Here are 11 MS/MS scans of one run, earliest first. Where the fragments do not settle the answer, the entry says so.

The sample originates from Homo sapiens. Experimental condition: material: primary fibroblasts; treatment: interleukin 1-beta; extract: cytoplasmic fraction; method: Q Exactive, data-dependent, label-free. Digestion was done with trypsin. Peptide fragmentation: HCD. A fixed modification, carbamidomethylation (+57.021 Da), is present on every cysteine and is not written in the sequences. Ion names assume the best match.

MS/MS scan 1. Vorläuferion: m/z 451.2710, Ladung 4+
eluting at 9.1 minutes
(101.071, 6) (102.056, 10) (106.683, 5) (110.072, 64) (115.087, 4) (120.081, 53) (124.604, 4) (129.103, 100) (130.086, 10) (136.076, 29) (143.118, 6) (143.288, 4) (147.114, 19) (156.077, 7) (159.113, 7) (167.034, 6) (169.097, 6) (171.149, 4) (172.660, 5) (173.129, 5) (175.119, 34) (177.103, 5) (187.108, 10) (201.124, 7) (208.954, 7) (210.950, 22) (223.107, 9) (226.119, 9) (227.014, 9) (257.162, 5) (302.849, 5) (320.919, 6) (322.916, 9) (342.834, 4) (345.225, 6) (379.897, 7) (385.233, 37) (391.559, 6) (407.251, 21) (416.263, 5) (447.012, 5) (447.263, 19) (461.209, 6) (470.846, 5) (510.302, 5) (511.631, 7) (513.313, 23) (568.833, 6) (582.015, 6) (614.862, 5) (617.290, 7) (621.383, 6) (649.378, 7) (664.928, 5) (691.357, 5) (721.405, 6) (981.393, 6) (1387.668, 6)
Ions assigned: 175.119 = y1, 345.225 = y3, 416.263 = y4, 513.313 = y5, 257.162 = y5++, 385.233 = y10+++, 511.631 = y13+++, 407.251 = b3, 649.378 = b5, 510.302 = b13+++, 568.833 = y10-NH3++, 621.383 = a5, 447.012 = parent-NH3++++, 102.056 = imm(E), 110.072 = imm(H)
Putative peptide: RIHLELRNRTPAAVR
Probability: 0.99
Modifications: none; Bonds covered: 8 of 14; Order not fixed by the main ion series: R1-I2, L4-E5, L6-T10

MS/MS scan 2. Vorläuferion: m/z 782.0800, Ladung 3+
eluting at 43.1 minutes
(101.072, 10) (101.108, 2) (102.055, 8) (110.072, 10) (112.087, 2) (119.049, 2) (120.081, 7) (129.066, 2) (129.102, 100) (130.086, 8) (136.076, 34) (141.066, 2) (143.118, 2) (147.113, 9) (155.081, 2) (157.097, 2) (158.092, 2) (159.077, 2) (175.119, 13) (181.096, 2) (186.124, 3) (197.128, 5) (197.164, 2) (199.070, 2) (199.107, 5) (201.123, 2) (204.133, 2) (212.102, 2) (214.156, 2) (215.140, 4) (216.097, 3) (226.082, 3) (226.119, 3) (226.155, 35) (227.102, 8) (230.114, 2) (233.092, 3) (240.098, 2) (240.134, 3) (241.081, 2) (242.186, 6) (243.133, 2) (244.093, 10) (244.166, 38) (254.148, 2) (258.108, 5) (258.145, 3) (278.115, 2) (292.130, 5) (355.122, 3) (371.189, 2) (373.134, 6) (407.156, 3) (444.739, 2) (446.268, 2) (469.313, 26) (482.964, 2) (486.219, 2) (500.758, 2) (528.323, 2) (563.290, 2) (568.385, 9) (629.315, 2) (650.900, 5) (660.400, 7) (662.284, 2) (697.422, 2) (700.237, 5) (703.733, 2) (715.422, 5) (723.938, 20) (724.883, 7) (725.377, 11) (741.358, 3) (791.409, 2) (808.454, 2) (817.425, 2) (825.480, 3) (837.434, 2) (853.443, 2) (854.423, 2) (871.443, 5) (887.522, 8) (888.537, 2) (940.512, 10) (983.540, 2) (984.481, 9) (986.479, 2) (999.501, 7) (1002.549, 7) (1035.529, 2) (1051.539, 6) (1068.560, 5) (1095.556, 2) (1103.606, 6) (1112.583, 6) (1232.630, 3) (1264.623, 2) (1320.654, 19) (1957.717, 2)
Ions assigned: 147.113 = y1, 244.166 = y2, 469.313 = y4, 568.385 = y5, 697.422 = y6, 825.480 = y7, 940.512 = y8, 1068.560 = y9, 129.102 = b2++, 186.124 = b3++, 629.315 = b5, 871.443 = b7, 999.501 = b8, 1112.583 = b9, 986.479 = b16++, 130.086 = y1-NH3, 226.155 = y2-H2O, 808.454 = y7-NH3, 1051.539 = y9-NH3, 725.377 = b6-NH3, 853.443 = b7-H2O, 854.423 = b7-NH3, 1095.556 = b9-NH3, 101.108 = a1, 197.128 = int VP, 215.140 = int EL-CO, 216.097 = int NE-CO, 226.082 = int NE-H2O, 230.114 = int EQ-CO, 240.098 = int EQ-H2O, 243.133 = int EL, 244.093 = int NE, 258.108 = int EQ, 292.130 = int YQ, 355.122 = int NEE-H2O, 371.189 = int LEQ, 373.134 = int NEE, 407.156 = int YQD, 486.219 = int NEEL, 101.072 = imm(Q), 102.055 = imm(E), 136.076 = imm(Y)
Putative peptide: KKNEELEQLYQDQEVPKPK as its M+1 isotope
Probability: 0.90
Modifications: none; Bonds covered: 15 of 18; Order not fixed by the main ion series: L6-E7

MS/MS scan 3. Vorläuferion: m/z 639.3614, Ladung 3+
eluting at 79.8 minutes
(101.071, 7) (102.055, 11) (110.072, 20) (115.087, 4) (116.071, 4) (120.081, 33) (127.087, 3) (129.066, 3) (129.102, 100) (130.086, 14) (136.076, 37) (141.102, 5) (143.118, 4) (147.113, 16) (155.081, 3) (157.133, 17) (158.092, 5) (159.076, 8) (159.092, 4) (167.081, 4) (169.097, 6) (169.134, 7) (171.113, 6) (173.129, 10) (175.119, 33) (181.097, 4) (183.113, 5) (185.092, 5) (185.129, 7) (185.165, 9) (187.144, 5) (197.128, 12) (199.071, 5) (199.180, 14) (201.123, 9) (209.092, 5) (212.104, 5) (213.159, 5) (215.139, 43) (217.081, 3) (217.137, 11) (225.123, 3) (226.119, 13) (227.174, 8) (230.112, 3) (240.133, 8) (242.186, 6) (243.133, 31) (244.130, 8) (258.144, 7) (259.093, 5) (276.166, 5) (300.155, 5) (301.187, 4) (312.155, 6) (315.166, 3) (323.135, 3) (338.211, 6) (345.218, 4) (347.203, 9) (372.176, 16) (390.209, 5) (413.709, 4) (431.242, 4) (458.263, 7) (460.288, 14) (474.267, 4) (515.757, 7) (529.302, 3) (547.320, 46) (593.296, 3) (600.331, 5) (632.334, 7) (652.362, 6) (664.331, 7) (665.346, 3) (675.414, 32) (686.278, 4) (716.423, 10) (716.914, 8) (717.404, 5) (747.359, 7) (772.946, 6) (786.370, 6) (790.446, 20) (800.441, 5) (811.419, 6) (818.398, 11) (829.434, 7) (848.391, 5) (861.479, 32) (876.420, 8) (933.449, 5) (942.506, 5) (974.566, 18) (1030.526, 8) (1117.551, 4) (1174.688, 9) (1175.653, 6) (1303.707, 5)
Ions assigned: 175.119 = y1, 276.166 = y2, 347.203 = y3, 460.288 = y4, 547.320 = y5, 675.414 = y6, 338.211 = y6++, 790.446 = y7, 861.479 = y8, 431.242 = y8++, 974.566 = y9, 1174.688 = y11, 652.362 = y12++, 772.946 = y14++, 243.133 = b2, 372.176 = b3, 829.434 = b7, 942.506 = b8, 158.092 = y1-NH3, 225.123 = b2-H2O, 811.419 = b7-H2O, 215.139 = a2, 300.155 = int LAD, 315.166 = int ADK, 458.263 = int LKES, 102.055 = imm(E)
Putative peptide: LEELKESILADKSLATR
Probability: 0.99
Modifications: none; Bonds covered: 14 of 16; Order not fixed by the main ion series: L1-E2, L4-K5

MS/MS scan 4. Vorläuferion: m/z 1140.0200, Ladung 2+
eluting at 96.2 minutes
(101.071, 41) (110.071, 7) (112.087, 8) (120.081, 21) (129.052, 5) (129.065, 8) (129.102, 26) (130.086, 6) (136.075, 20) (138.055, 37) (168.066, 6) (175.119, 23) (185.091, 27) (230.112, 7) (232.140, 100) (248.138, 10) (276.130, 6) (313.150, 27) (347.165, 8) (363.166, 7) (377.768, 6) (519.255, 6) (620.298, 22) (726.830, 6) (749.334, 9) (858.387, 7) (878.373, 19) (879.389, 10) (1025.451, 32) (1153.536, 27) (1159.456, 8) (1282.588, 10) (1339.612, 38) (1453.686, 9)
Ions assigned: 175.119 = y1, 232.140 = y2, 347.165 = y3, 519.255 = y5, 620.298 = y6, 749.334 = y7, 878.373 = y8, 1025.451 = y9, 1153.536 = y10, 1282.588 = y11, 1339.612 = y12, 185.091 = b2-H2O, 313.150 = b3-H2O, 230.112 = int TQ, 363.166 = int QFS, 101.071 = imm(Q), 112.087 = imm(R-NH3), 120.081 = imm(F)
Putative peptide: TTQFSCTLGEKFEETTADGR as its M+1 isotope
Probability: 0.90
Modifications: only the fixed ones; Bonds covered: 11 of 19; Order not fixed by the main ion series: T1-L8, T16-A17

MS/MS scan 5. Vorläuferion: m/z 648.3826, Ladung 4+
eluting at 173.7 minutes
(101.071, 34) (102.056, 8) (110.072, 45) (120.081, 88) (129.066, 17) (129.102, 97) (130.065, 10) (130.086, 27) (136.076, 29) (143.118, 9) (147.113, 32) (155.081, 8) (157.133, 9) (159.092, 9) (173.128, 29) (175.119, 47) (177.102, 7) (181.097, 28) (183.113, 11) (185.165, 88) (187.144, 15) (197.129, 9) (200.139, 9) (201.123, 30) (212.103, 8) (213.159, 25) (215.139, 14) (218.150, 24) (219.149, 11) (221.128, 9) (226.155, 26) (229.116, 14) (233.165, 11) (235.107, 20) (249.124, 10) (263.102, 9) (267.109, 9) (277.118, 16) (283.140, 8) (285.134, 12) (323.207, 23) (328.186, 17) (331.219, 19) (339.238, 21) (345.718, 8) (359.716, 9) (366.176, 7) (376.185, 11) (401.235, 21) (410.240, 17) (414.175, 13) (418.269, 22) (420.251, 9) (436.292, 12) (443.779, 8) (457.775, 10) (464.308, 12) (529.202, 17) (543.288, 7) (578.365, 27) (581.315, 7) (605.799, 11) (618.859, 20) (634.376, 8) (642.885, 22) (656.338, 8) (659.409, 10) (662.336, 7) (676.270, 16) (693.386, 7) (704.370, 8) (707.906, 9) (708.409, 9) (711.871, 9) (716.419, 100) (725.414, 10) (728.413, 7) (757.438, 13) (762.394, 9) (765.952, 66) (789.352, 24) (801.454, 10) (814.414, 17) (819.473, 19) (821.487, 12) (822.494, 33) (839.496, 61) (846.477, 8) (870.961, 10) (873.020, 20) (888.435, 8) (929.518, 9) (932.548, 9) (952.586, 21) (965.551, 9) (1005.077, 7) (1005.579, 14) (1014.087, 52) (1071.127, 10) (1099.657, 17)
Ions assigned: 175.119 = y1, 331.219 = y2, 464.308 = y7++, 578.365 = y9++, 642.885 = y10++, 716.419 = y11++, 765.952 = y12++, 822.494 = y13++, 873.020 = y14++, 965.551 = y17++, 1014.087 = y18++, 821.487 = y22+++, 129.066 = b2, 359.716 = b8++, 846.477 = b10, 634.376 = y10-NH3++, 707.906 = y11-NH3++, 1005.077 = y18-H2O++, 1005.579 = y18-NH3++, 757.438 = b9-H2O, 929.518 = b11-H2O, 101.071 = a2, 212.103 = int PGG, 283.140 = int PGGA, 323.207 = int PPK, 339.238 = int PKI, 376.185 = int VFE, 436.292 = int PPKI, 102.056 = imm(E), 120.081 = imm(F), 708.409 = y11-NH3++ iso1
Putative peptide: GAPPKIPGGATLVFEVELLKIERR
Probability: 0.99
Modifications: none; Bonds covered: 13 of 23; Order not fixed by the main ion series: G1-A2, P3-I6, G9-A10, V16-E17, L18-E22

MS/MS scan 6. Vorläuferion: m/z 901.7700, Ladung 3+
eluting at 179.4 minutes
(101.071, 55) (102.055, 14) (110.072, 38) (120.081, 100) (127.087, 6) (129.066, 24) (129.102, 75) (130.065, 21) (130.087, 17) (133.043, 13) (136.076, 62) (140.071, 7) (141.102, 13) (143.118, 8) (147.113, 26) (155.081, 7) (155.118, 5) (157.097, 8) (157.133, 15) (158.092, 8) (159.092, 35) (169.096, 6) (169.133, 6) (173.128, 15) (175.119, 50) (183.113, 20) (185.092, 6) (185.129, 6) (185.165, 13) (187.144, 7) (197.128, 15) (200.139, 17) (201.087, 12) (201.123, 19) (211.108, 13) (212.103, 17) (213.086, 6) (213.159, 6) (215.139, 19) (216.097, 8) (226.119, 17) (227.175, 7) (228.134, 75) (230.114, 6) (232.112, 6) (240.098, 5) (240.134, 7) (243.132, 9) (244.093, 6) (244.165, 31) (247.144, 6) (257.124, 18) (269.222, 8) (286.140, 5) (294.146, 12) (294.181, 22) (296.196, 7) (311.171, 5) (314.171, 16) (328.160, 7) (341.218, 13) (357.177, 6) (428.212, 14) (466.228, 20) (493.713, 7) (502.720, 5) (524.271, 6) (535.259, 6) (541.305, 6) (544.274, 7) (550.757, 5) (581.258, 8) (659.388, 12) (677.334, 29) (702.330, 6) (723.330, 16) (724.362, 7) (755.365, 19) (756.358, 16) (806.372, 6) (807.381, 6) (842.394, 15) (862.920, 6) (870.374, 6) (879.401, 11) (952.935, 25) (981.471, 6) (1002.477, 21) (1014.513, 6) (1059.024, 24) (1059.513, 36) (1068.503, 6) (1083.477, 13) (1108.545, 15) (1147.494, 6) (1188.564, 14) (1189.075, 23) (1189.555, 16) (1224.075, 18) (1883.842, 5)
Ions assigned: 175.119 = y1, 535.259 = y4, 981.471 = y8, 1068.503 = y9, 677.334 = y11++, 879.401 = y15++, 952.935 = y16++, 1002.477 = y17++, 1059.024 = y18++, 1108.545 = y19++, 1188.564 = y20++, 1224.075 = y21++, 129.066 = b2, 257.124 = b3, 328.160 = b4, 158.092 = y1-NH3, 240.098 = b3-NH3, 101.071 = a2, 102.055 = imm(E), 120.081 = imm(F), 133.043 = imm(C(cam)), 159.092 = imm(W), 1189.075 = y20++ iso1
Putative peptide: GAQACVLVFSTTDRESFEAVSSWR
Probability: 0.99
Modifications: only the fixed ones; Bonds covered: 13 of 23; Order not fixed by the main ion series: G1-A2, S10-D13, R14-E15, F17-V20, S21-W23

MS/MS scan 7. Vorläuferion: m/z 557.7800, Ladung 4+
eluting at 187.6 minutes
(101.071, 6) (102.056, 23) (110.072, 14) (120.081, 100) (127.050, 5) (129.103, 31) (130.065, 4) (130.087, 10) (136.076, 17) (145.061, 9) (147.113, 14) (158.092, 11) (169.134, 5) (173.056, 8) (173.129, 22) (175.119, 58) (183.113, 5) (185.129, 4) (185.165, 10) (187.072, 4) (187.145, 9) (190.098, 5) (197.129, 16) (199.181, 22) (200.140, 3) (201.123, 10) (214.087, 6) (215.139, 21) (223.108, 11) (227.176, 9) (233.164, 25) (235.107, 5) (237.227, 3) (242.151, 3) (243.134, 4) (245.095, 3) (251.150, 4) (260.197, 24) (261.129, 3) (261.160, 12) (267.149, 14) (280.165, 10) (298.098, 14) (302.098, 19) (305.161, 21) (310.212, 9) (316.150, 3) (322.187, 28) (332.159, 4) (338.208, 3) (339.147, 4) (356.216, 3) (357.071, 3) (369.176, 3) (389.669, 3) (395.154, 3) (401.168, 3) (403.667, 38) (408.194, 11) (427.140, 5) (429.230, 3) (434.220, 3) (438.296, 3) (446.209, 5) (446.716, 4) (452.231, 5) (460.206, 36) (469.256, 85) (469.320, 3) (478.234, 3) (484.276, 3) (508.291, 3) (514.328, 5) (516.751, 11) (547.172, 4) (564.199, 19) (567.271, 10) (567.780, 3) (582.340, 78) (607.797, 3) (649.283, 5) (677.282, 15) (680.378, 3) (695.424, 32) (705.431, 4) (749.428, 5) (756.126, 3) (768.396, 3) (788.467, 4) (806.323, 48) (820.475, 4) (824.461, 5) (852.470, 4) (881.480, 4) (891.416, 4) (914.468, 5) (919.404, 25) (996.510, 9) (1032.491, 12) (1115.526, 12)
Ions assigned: 175.119 = y1, 322.187 = y2, 469.256 = y3, 582.340 = y4, 695.424 = y5, 824.461 = y6, 881.480 = y7, 996.510 = y8, 298.098 = b2, 427.140 = b3, 564.199 = b4, 677.282 = b5, 339.147 = b5++, 806.323 = b6, 403.667 = b6++, 919.404 = b7, 460.206 = b7++, 1032.491 = b8, 516.751 = b8++, 567.271 = b9++, 158.092 = y1-NH3, 305.161 = y2-NH3, 452.231 = y3-NH3, 1115.526 = b9-H2O, 607.797 = b10-H2O++, 649.283 = a5, 891.416 = a7, 145.061 = int N(+0.98)G-CO, 173.056 = int N(+0.98)G, 173.129 = int TV-CO, 183.113 = int TV-H2O, 187.072 = int GE, 187.145 = int LT-CO, 197.129 = int LT-H2O, 199.181 = int IL-CO, 201.123 = int TV, 215.139 = int LT, 227.176 = int IL, 233.164 = int LF-CO, 243.134 = int IE, 251.150 = int HI, 261.160 = int LF, 302.098 = int N(+0.98)GE, 316.150 = int TVN(+0.98), 338.208 = int IEI-H2O, 356.216 = int IEI, 401.168 = int VN(+0.98)GE, 102.056 = imm(E), 110.072 = imm(H), 120.081 = imm(F)
Putative peptide: CHEHIEILTVN(+0.98)GELLFFR
Probability: 0.90
Modifications: deamidation on N11; Bonds covered: 16 of 17; Order not fixed by the main ion series: C1-H2

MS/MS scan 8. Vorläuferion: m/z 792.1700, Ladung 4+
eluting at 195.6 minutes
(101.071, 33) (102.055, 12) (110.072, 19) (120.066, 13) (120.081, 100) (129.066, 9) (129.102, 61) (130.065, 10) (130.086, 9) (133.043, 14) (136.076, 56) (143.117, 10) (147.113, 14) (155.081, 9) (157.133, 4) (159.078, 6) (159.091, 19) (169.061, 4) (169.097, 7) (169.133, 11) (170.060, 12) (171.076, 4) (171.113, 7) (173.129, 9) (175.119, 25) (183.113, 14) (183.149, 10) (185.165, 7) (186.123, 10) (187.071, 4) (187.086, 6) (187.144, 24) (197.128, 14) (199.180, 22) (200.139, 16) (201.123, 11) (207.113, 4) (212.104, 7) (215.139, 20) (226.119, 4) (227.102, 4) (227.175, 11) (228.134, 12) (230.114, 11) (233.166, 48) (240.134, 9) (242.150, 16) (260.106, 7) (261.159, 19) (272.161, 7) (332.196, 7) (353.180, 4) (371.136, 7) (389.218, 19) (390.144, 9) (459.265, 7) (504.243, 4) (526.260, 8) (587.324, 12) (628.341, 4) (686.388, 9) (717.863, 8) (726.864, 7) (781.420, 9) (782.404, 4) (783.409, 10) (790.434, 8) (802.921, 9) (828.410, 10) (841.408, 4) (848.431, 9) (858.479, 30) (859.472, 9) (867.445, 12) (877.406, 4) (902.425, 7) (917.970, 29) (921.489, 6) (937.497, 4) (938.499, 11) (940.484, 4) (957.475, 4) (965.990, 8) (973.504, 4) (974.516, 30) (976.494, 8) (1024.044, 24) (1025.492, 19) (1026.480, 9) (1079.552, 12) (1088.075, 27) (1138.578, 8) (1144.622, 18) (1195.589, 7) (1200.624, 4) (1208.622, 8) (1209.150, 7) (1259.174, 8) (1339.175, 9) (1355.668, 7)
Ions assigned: 175.119 = y1, 459.265 = y4, 587.324 = y5, 686.388 = y6, 858.479 = y8, 973.504 = y9, 802.921 = y14++, 867.445 = y15++, 917.970 = y16++, 974.516 = y17++, 1024.044 = y18++, 1088.075 = y19++, 1144.622 = y20++, 1259.174 = y22++, 1339.175 = y23++, 261.159 = b2, 389.218 = b3, 965.990 = y17-NH3++, 1079.552 = y19-NH3++, 1200.624 = b10-NH3, 1195.589 = b20-H2O++, 233.166 = a2, 272.161 = int TAV, 390.144 = int CTQ, 101.071 = imm(Q), 102.055 = imm(E), 120.081 = imm(F), 133.043 = imm(C(cam))
Putative peptide: FIQVCTQLQVLTEAFREKDTAVQGNIR as its M+1 isotope
Probability: 0.90
Modifications: only the fixed ones; Bonds covered: 17 of 26; Order not fixed by the main ion series: F1-I2, T6-Q7, A14-K18, T20-A21, G24-I26

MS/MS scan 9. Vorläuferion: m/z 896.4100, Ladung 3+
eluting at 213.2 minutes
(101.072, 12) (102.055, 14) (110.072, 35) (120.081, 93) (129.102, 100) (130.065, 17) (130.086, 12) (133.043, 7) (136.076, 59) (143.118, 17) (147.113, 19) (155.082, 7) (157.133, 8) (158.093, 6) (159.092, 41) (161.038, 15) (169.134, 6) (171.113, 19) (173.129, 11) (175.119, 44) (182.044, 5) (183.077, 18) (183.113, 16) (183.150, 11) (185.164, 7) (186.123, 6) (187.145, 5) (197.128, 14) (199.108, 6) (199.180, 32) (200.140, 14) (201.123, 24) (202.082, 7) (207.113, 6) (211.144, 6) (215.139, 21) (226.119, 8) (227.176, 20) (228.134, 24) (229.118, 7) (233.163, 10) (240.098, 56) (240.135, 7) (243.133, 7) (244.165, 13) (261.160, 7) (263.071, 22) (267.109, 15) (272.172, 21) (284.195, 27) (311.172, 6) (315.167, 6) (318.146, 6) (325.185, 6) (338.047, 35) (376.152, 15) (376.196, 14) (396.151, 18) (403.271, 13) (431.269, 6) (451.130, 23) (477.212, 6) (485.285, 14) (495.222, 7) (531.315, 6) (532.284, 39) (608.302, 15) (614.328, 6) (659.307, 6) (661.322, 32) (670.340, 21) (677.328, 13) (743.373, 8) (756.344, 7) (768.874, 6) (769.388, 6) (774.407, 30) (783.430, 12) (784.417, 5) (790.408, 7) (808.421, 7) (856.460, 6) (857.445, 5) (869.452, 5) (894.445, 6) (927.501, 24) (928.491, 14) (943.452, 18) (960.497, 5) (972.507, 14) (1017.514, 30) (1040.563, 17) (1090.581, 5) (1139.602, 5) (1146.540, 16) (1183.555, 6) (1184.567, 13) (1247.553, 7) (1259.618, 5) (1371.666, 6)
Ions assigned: 175.119 = y1, 376.196 = y3, 532.284 = y5, 661.322 = y6, 774.407 = y7, 960.497 = y8, 1017.514 = y9, 1146.540 = y10, 1259.618 = y11, 267.109 = b2, 396.151 = b3, 495.222 = b4, 608.302 = b5, 808.421 = b7, 158.093 = y1-NH3, 943.452 = y8-NH3, 477.212 = b4-H2O, 677.328 = b6-H2O, 790.408 = b7-H2O, 102.055 = a1, 110.072 = imm(H), 133.043 = imm(C(cam)), 159.092 = imm(W)
Putative peptide: EHEVLSLCSEQ(+0.98)DIEGWLEGVNSR
Probability: 0.80
Other possibilities: EHEVLSLCSEQDIEGWLEGVNSR as its M+1 isotope (0.20)

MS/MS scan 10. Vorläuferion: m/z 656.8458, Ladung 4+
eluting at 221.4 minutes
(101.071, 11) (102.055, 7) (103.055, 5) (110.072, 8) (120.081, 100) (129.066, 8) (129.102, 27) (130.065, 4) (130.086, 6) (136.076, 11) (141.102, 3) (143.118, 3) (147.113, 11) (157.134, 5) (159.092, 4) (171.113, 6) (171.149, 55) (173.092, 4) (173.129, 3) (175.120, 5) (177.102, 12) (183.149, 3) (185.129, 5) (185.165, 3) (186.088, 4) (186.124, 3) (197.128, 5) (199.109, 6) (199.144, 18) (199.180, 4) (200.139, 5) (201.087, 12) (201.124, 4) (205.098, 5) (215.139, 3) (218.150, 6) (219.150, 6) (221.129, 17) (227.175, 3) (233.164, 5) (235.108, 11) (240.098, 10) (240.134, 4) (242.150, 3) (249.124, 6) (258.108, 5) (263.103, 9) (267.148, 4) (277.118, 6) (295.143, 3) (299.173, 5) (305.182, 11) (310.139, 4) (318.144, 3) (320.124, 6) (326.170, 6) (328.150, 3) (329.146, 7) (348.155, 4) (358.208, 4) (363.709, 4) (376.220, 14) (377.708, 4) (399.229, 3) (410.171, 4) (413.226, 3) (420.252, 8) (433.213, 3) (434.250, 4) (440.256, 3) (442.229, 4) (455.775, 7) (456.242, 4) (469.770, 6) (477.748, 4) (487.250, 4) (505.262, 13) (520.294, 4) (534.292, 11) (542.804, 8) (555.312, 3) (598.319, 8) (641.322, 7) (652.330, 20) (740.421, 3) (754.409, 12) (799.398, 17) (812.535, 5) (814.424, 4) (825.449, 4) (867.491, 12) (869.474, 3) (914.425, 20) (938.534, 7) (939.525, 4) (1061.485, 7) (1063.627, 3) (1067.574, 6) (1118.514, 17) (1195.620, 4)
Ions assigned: 147.113 = y1, 218.150 = y2, 305.182 = y3, 376.220 = y4, 505.262 = y5, 652.330 = y6, 799.398 = y7, 914.425 = y8, 1061.485 = y9, 1118.514 = y10, 199.144 = b2, 129.102 = y1-H2O, 130.086 = y1-NH3, 200.139 = y2-H2O, 201.124 = y2-NH3, 358.208 = y4-H2O, 487.250 = y5-H2O, 171.149 = a2, 143.118 = int LG-CO, 157.134 = int LA-CO, 171.113 = int LG, 173.092 = int AE-CO, 177.102 = int GF-CO, 185.129 = int LA, 186.088 = int GQ, 186.124 = int KG, 197.128 = int VP, 199.109 = int PT, 199.180 = int LL-CO, 201.087 = int AE, 205.098 = int GF, 227.175 = int LL, 235.108 = int FD-CO, 240.098 = int EQ-H2O, 242.150 = int QL, 249.124 = int FE-CO, 258.108 = int EQ, 263.103 = int FD, 267.148 = int FF-CO, 277.118 = int FE, 295.143 = int FF, 299.173 = int GQL, 310.139 = int PTE-H2O, 320.124 = int GFD, 328.150 = int PTE, 329.146 = int AEQ, 348.155 = int FEA, 410.171 = int FDF, 442.229 = int LAEQ, 456.242 = int PTEK, 641.322 = int PTEKGQ, 101.071 = imm(Q), 102.055 = imm(E), 120.081 = imm(F)
Putative peptide: VVPTEKGQLLAEQLGFDFFEASAK
Probability: 0.90
Modifications: none; Bonds covered: 11 of 23; Order not fixed by the main ion series: P3-L14

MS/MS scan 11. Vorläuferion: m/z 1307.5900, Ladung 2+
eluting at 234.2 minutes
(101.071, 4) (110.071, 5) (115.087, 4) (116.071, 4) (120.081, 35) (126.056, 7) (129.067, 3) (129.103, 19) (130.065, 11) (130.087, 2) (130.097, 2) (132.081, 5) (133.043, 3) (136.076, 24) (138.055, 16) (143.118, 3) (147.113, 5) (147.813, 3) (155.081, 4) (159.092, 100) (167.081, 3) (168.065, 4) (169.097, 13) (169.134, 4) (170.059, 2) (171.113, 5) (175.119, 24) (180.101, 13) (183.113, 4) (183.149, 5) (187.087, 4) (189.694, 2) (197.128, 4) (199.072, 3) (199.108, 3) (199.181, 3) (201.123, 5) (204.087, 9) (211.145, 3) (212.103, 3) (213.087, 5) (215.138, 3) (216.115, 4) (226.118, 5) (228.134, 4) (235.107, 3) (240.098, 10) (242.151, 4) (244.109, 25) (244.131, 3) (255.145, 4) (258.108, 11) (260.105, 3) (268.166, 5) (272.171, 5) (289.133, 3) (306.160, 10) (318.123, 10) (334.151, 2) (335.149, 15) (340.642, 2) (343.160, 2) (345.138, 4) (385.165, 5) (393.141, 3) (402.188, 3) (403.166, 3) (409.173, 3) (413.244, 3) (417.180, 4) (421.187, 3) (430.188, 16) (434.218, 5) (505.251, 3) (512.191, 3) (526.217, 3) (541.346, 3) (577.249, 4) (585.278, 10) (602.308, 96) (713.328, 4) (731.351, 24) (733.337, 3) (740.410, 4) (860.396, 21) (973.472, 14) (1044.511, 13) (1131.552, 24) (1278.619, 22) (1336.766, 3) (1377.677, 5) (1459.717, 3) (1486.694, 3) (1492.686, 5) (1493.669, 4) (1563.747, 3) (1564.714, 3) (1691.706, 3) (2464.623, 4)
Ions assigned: 175.119 = y1, 335.149 = y2, 434.218 = y3, 505.251 = y4, 602.308 = y5, 731.351 = y6, 860.396 = y7, 973.472 = y8, 1044.511 = y9, 1131.552 = y10, 1278.619 = y11, 1377.677 = y12, 1492.686 = y13, 1563.747 = y14, 244.109 = b2, 430.188 = b3, 577.249 = b4, 318.123 = y2-NH3, 585.278 = y5-NH3, 713.328 = y6-H2O, 216.115 = a2, 402.188 = a3, 143.118 = int AV-CO, 169.097 = int PA, 171.113 = int AV, 235.107 = int FS, 240.098 = int EQ-H2O, 258.108 = int EQ, 260.105 = int VC, 268.166 = int PAV, 345.138 = int SEQ, 421.187 = int WFS, 101.071 = imm(Q), 120.081 = imm(F), 133.043 = imm(C(cam)), 159.092 = imm(W)
Putative peptide: GWWFSEQEADVFSALEEPAVCR as its M+1 isotope
Probability: 0.90
Modifications: only the fixed ones; Bonds covered: 17 of 21; Order not fixed by the main ion series: G1-W2, S5-E8